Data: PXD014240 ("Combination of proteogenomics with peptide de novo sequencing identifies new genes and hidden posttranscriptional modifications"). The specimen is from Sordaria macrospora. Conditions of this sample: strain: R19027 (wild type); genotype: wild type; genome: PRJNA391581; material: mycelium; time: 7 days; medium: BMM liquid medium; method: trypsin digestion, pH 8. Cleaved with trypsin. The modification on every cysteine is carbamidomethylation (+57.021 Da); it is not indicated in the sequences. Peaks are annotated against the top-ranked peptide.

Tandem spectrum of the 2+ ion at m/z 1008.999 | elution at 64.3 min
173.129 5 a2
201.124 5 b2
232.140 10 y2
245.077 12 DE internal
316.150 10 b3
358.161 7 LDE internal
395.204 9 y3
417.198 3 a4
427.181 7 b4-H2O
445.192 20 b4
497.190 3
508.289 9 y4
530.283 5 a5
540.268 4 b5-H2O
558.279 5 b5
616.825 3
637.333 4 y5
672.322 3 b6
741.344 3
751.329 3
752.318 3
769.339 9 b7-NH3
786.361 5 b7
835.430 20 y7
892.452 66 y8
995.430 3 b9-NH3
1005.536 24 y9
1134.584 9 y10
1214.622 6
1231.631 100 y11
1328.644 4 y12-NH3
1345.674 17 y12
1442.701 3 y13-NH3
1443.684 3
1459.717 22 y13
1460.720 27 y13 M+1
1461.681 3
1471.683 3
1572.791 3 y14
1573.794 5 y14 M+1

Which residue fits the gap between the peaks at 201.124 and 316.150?
Gap of 115.026 observed, consistent with residue mass 115.027 for aspartate (D).

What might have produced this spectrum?
SLDEINNPELGPTELYGR
Certainty: firm, 99%

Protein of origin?
Uncharacterized protein (SMACR_03183, A0A8S8ZYU0), residues 179 to 196.